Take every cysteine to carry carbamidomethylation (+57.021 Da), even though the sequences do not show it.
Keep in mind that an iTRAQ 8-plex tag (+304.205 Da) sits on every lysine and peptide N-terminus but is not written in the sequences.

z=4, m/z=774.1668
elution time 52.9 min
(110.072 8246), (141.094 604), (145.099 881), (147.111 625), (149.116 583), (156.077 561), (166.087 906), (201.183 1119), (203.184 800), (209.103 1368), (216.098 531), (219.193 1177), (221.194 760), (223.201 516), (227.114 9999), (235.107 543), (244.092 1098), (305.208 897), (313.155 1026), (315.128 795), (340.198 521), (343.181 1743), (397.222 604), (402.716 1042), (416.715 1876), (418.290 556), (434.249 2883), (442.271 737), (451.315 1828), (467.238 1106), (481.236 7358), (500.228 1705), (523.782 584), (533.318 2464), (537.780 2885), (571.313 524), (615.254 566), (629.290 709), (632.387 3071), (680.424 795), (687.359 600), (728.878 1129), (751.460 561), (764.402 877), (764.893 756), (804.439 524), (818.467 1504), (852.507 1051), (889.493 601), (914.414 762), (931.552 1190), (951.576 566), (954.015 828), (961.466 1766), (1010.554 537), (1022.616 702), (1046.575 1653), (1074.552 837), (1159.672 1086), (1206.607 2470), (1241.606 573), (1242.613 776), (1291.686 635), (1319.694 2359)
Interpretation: HENFEILEGLM(+15.99)TTVHAVTATQK
Confidence in the match: 98%
Modifications: oxidation on M11
Elemental formula: C122[13C]14H221N35[15N]2O42S
Mass error: -1.5 ppm
Matched intensity: 39%
Bonds covered: 17 of 21
Peptide ends: one end was not made by the enzyme
Stretches of unproven order: M11-V14, T20-Q21
Interpreted peaks:
110.072 → immonium H
343.181 → b3 2+
416.715 → b4 2+
442.271 → b1
451.315 → y1
481.236 → b5 2+
537.780 → b6 2+
571.313 → b2
680.424 → y3
687.359 → b9 2+
751.460 → y4
804.439 → y12 2+
852.507 → y5
889.493 → y14 2+
951.576 → y6
954.015 → y15 2+
961.466 → b5
1010.554 → y16 2+
1022.616 → y7
1074.552 → b6
1159.672 → y8

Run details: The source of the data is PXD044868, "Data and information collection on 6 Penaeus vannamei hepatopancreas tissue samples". Sample: Penaeus vannamei. The proteins were cleaved with trypsin. Spectra were acquired on Q Exactive HF.